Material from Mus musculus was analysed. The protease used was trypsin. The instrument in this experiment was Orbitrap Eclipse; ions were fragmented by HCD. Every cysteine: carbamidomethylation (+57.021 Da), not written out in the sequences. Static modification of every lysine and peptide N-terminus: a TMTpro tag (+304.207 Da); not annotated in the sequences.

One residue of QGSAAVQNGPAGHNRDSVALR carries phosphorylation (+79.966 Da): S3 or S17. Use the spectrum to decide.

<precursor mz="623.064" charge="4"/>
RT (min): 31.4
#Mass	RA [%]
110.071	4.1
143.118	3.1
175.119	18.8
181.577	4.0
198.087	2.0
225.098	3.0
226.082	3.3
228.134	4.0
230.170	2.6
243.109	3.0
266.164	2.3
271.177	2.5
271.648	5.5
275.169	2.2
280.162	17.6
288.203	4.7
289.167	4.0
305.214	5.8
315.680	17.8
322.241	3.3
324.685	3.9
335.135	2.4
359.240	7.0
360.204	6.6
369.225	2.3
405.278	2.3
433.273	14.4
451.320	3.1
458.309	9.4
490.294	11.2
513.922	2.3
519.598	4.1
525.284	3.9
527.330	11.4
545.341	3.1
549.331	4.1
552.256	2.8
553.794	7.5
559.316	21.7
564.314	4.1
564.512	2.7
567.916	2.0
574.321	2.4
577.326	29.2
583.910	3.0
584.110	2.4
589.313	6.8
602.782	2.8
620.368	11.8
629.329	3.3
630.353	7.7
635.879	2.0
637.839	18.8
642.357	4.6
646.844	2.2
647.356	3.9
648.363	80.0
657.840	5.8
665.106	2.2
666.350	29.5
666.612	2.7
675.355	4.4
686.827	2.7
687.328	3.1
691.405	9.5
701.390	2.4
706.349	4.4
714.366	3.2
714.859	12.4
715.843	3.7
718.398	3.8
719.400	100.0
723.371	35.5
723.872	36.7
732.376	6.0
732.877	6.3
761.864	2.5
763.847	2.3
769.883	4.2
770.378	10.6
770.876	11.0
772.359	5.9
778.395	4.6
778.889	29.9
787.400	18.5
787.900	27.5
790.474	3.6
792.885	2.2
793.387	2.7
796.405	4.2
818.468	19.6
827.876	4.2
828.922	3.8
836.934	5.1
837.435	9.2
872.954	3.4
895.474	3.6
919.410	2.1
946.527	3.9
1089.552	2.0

S17 carries the modification: QGSAAVQNGPAGHNRDS(ph)VALR. Placement on S17 fits b3 at 577.326, b4 at 648.363 and b5 at 719.400; placement on S3 does not.

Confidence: 99%
Fragment assignments: H immonium (110.071) | y1 (175.119) | internal-VQ (228.134) | internal-QN (243.109) | y2-17 (271.177) | y2 (288.203) | intact tag (305.214) | y3 (359.240) | a1 (405.278) | b1 (433.273) | y4 (458.309) | b2 (490.294) | y9-98(2+) (525.284) | y5-98 (527.330) | a3 (549.331) | y10-98(2+) (553.794) | b3-18 (559.316) | b3 (577.326) | y11-98(2+) (589.313) | y10(2+) (602.782) | a4 (620.368) | b4-18 (630.353) | y12-98(2+) (637.839) | y6-98 (642.357) | b4 (648.363) | y13-98(2+) (666.350) | y12(2+) (686.827) | y12(2+) iso1 (687.328) | a5 (691.405) | b5-18 (701.390) | b5 (719.400) | y14-98(2+) (723.371) | y14-98(2+) iso1 (723.872) | y14-17(2+) (763.847) | y14(2+) (772.359) | y15-98(2+) (787.400) | y15-98(2+) iso1 (787.900) | a6 (790.474) | b6 (818.468) | y15-17(2+) (827.876) | y16-98(2+) (836.934) | y16-98(2+) iso1 (837.435) | b7 (946.527)